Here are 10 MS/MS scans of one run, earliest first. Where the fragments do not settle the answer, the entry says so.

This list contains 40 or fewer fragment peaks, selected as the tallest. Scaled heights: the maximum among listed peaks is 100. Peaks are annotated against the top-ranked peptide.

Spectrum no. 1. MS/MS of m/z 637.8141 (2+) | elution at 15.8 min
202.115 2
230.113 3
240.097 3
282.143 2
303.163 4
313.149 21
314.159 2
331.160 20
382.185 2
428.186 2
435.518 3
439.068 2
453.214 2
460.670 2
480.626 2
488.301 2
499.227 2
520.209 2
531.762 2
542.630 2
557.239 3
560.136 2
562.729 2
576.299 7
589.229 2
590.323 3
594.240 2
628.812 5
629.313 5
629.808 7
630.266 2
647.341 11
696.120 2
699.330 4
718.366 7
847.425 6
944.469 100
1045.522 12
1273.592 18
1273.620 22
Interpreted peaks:
576.299,y6+
647.341,y7+
718.366,y8+
847.425,y9+
944.469,y10+
1045.522,y11+
230.113,b3+
331.160,b4+
699.330,b8+
313.149,b4-H2O+
202.115,a3+
303.163,a4+
628.812,prec-H2O++
629.313,prec-NH3++
Possible sequences:
- TGATPEAAGQ[Deamidated]ATAK (confidence 0.85)
- other (confidence 0.15)
Formula: C52H87N15O22
Precursor error: -1.1 ppm
Bonds covered: 6 of 13
Precursor neutral mass: 1273.614 Da

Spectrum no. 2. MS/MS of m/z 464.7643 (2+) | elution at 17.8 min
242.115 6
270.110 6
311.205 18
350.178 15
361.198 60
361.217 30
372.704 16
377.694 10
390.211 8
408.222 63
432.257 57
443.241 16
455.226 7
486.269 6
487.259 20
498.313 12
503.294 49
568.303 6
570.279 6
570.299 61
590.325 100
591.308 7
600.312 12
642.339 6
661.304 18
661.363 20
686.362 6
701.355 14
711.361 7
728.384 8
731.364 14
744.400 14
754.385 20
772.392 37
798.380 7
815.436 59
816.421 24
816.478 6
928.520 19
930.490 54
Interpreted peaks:
361.217,y3+
432.257,y4+
503.294,y5+
590.325,y6+
661.363,y7+
744.400,y8+
372.704,y8++
815.436,y9+
408.222,y9++
568.303,b7+
486.269,y5-NH3+
928.520,prec+
242.115,T[Dehydrated]AS internal
Possible sequences:
- LAT[Dehydrated]ASAAVSR (confidence 0.90)
Formula: C39H69N13O13
Precursor error: +0.3 ppm
Bonds covered: 7 of 9
Precursor neutral mass: 927.514 Da

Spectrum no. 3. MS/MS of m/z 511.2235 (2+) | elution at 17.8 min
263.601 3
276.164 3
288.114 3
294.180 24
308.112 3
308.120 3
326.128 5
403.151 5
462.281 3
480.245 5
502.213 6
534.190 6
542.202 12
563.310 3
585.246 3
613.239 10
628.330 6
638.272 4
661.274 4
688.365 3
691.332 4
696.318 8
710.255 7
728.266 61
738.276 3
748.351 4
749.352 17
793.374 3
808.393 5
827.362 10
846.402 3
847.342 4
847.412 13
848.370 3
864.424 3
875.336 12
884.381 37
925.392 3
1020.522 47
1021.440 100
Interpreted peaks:
294.180,y2+
480.245,y4+
696.318,y6+
827.362,y7+
884.381,y8+
326.128,b3+
542.202,b5+
613.239,b6+
728.266,b7+
875.336,b8+
308.120,b3-H2O+
710.255,b7-H2O+
585.246,a6+
847.342,a8+
502.213,prec-H2O++
1021.440,prec+
Possible sequences:
- HGMSEADFK (confidence 0.99)
Formula: C43H64N12O15S
Precursor error: -1.0 ppm
Bonds covered: 7 of 8
Precursor neutral mass: 1020.432 Da
Peptide ends: one end was not made by the enzyme

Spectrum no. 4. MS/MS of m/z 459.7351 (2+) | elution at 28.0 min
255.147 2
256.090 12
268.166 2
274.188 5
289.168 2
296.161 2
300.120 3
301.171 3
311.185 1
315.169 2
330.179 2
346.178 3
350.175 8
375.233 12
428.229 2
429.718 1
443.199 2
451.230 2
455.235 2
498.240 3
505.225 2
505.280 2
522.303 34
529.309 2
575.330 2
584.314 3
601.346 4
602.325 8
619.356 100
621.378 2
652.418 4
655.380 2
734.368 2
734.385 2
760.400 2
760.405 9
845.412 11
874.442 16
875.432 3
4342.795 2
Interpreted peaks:
274.188,y2+
375.233,y3+
522.303,y4+
619.356,y5+
734.385,y6+
300.120,b3+
505.280,y4-NH3+
601.346,y5-H2O+
602.325,y5-NH3+
451.230,prec-NH3++
346.178,PFT internal
Possible sequences:
- T[Dehydrated]TDPFTVR (confidence 0.45)
- TT[Dehydrated]DPFTVR (confidence 0.45)
The site of the modification is ambiguous.
Precursor neutral mass: 917.456 Da

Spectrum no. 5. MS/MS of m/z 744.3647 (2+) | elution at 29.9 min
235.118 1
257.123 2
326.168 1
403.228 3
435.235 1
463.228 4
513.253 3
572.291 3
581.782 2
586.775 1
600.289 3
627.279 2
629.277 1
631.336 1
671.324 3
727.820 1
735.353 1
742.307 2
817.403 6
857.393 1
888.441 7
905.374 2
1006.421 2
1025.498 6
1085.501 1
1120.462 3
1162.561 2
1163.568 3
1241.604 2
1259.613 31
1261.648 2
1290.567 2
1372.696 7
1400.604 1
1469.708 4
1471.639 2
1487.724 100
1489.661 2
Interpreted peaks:
403.228,y3+
631.336,y5+
817.403,y7+
888.441,y8+
1025.498,y9+
513.253,y9++
1162.561,y10+
581.782,y10++
1259.613,y11+
1372.696,y12+
326.168,b3+
463.228,b4+
600.289,b5+
671.324,b6+
857.393,b8+
1085.501,b10+
1241.604,y11-H2O+
435.235,a4+
572.291,a5+
735.353,prec-H2O++
1487.724,prec+
629.277,PHHAGE internal
Possible sequences:
- DLPHHAGELDVER (confidence 0.99)
Formula: C63H98N20O22
Precursor error: -1.1 ppm
Bonds covered: 8 of 12
Precursor neutral mass: 1486.715 Da
Peptide ends: one end was not made by the enzyme

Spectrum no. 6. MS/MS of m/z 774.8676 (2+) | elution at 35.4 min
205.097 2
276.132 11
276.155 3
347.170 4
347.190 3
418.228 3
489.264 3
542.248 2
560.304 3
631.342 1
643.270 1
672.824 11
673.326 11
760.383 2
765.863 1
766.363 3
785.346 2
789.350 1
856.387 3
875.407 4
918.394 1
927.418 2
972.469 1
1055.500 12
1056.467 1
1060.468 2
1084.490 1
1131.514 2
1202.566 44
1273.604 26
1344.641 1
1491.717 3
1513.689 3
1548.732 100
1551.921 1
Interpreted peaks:
276.155,y2+
347.190,y3+
418.228,y4+
489.264,y5+
560.304,y6+
631.342,y7+
760.383,y8+
875.407,y9+
972.469,y10+
1055.500,y11+
1344.641,y14+
672.824,y14++
1491.717,y15+
205.097,b2+
276.132,b3+
347.170,b4+
789.350,b8+
918.394,b9+
1060.468,b11+
1131.514,b12+
1202.566,b13+
1273.604,b14+
765.863,prec-H2O++
766.363,prec-NH3++
1548.732,prec+
673.326,y14++ isotope
Possible sequences:
- GFAAFT[Dehydrated]PDEAAAAAEK (confidence 0.90)
Formula: C70H101N17O23
Precursor error: -3.2 ppm
Bonds covered: 14 of 15
Precursor neutral mass: 1547.721 Da

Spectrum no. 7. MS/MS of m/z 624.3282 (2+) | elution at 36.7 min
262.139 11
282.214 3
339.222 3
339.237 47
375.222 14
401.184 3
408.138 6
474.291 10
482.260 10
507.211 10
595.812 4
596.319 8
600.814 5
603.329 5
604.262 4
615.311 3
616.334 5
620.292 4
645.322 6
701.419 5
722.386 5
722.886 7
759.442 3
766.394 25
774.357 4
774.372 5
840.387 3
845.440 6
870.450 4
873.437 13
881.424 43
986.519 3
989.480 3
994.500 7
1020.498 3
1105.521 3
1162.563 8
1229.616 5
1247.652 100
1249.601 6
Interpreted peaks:
262.139,y2+
375.222,y3+
474.291,y4+
603.329,y5+
766.394,y6+
881.424,y7+
994.500,y8+
595.812,y10++
482.260,b5+
645.322,b6+
774.372,b7+
873.437,b8+
986.519,b9+
845.440,a8+
1247.652,prec+
408.138,DYE internal
507.211,DYEV internal
Possible sequences:
- GIT[Dehydrated]IDYEVIDK (confidence 0.85)
- other (confidence 0.15)
Formula: C57H90N12O19
Precursor error: -2.1 ppm
Bonds covered: 8 of 10
Precursor neutral mass: 1246.642 Da

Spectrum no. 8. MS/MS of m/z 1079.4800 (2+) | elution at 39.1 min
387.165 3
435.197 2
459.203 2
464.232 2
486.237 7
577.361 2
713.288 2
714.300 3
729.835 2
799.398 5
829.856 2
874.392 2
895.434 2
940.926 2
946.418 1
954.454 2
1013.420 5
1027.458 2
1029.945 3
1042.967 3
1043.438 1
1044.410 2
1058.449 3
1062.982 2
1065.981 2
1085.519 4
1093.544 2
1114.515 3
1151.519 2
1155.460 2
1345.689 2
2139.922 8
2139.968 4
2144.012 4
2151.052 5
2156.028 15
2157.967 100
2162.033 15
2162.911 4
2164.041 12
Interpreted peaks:
435.197,y3+
713.288,y5+
1013.420,y9+
387.165,b3+
486.237,b4+
714.300,y13-NH3++
1027.458,b9-H2O+
Possible sequences:
- WAEVVQC[Carbamidomethyl]ATVTGAADYEMR isolated at M+1 (confidence 0.40)
- WAEVVQ[Deamidated]C[Carbamidomethyl]ATVTGAADYEMR (confidence 0.25)
- other (confidence 0.35)
The extra dalton could be deamidation or an isotope peak.
Precursor neutral mass: 2156.945 Da (M+1 peak)

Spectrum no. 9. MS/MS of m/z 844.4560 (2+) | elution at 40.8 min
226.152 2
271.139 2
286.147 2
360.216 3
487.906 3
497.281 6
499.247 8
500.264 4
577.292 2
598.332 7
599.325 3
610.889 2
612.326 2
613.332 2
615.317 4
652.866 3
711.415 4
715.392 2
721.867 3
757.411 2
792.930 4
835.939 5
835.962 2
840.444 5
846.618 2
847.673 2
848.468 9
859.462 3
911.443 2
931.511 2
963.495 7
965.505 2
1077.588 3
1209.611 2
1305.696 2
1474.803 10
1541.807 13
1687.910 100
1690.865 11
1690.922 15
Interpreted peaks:
497.281,y4+
598.332,y5+
711.415,y6+
848.468,y7+
963.495,y8+
1474.803,y13+
271.139,b3+
499.247,b5+
612.326,b6+
840.444,b8+
721.867,b13++
1541.807,b14+
835.939,prec-NH3++
1687.910,prec+
Possible sequences:
- NVGLDLLDHLTHNVK (confidence 0.99)
Formula: C74H122N22O23
Precursor error: -4.7 ppm
Bonds covered: 11 of 14
Precursor neutral mass: 1686.897 Da
Peptide ends: one end was not made by the enzyme

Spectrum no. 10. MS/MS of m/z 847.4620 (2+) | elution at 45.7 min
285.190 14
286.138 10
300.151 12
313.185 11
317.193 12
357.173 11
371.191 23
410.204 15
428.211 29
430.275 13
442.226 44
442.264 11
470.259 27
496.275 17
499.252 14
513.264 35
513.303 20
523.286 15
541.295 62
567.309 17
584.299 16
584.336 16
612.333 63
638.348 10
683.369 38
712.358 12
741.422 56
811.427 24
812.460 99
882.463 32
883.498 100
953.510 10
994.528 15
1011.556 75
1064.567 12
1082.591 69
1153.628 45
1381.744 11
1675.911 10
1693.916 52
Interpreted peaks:
317.193,y3+
430.275,y4+
741.422,y7+
812.460,y8+
883.498,y9+
1011.556,y10+
1082.591,y11+
1153.628,y12+
1381.744,y14+
313.185,b4+
428.211,b5+
541.295,b6+
612.333,b7+
683.369,b8+
811.427,b9+
882.463,b10+
953.510,b11+
994.528,y10-NH3+
410.204,b5-H2O+
523.286,b6-H2O+
285.190,a4+
513.303,a6+
584.336,a7+
1693.916,prec+
286.138,AVD internal
357.173,AAVD internal
371.191,DLAA internal
Possible sequences:
- AAAVDLAAQAAET[Dehydrated]VLAAR (confidence 0.65)
- AAAVDLAAQAAE[Dehydrated]TVLAAR (confidence 0.25)
The site of the modification is ambiguous.
Precursor neutral mass: 1692.909 Da

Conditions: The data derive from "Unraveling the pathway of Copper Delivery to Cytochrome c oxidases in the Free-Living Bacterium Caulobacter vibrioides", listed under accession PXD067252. Organism of origin: Caulobacter vibrioides NA1000. Sample details: strain: NA1000; material: whole cells. Protease: trypsin. Acquired on timsTOF Pro.